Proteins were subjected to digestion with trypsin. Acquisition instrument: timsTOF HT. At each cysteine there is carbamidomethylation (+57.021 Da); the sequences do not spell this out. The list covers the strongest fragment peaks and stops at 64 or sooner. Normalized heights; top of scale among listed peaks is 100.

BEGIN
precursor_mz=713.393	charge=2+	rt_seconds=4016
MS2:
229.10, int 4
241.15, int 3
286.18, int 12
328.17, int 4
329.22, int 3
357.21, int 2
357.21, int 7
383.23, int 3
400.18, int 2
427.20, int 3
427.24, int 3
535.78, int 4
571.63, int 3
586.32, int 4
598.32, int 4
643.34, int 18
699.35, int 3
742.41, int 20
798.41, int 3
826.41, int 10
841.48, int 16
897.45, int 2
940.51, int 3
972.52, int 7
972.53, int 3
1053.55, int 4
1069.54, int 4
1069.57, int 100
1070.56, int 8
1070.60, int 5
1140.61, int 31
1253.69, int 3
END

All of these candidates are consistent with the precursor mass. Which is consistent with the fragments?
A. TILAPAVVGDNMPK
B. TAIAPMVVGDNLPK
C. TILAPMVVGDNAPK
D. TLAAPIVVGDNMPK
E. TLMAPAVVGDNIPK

Answer: B
b and y ions with a match: 0 for A, 11 for B, 0 for C, 5 for D and 5 for E.

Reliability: 99%
What each peak is:
m/z 229.10: internal PM
m/z 286.18: b3
m/z 328.17: internal PMV
m/z 329.22: a4
m/z 357.21: b4
m/z 400.18: internal GDNL
m/z 586.32: y5
m/z 643.34: y6
m/z 742.41: y7
m/z 841.48: y8
m/z 972.52: y9
m/z 1069.54: b11
m/z 1069.57: y10
m/z 1140.61: y11
m/z 1253.69: y12